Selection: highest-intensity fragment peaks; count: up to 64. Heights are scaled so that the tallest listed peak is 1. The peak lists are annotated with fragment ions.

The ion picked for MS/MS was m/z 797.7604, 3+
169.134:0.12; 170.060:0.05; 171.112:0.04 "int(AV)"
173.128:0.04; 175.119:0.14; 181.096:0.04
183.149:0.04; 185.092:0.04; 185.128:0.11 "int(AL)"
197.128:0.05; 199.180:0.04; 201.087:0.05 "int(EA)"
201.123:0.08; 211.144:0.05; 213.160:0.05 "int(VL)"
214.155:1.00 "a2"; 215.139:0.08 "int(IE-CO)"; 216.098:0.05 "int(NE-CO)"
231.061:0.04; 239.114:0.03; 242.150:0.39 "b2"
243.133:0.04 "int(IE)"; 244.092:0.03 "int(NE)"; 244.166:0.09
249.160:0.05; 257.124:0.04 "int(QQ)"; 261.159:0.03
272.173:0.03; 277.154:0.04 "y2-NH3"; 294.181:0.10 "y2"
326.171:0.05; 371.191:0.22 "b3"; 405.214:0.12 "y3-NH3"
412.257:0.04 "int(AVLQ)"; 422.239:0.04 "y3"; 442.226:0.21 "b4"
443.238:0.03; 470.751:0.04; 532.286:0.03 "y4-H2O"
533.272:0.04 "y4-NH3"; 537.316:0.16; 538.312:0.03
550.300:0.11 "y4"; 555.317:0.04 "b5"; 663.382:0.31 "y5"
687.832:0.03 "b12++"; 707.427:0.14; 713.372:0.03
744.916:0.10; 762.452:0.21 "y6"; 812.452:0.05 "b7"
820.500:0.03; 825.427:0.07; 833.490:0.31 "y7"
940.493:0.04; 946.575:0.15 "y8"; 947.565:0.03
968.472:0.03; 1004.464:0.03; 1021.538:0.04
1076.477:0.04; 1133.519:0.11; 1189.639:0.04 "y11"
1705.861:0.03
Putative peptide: (cam)-AIEALKEFNEDGALAVLQQFK
How sure: 75%

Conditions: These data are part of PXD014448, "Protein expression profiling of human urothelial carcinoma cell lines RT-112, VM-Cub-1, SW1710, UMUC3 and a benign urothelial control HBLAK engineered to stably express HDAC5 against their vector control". The sample was prepared from Homo sapiens. Sample conditions: strain: SW1710; material: cultured cells; genotype: HDAC5 overexpression (lentiviral); health: urothelial carcinoma; medium: DMEM GlutaMAX with 10% fetal calf serum. The digest was prepared with trypsin. The peptide ions were fragmented by HCD; the mass spectrometer was Q Exactive.